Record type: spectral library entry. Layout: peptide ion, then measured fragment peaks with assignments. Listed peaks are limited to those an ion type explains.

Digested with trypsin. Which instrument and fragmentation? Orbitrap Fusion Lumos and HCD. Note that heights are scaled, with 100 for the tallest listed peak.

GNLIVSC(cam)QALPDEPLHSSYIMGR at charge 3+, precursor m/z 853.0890
136.0761=65% <imm(Y)>
172.0722=66% <b(2)>
175.1195=53% <y(1)>
257.1617=23% <a(3)>
285.1568=100% <b(3)>
398.2414=43% <b(4)>
447.1677=24% <int(SC(cam)QA)>
751.3617=87% <y(13) 2+>
807.9044=28% <y(14) 2+>
808.4098=30% <y(14) 2+ 13C>
843.4238=27% <y(15) 2+>
843.9246=31% <y(15) 2+ 13C>
987.4705=21% <y(17) 2+>
1030.9841=71% <y(18) 2+>
1080.5204=87% <y(19) 2+>
1160.5922=21% <y(10)>
1501.7174=47% <y(13)>
Est. probability: 0.99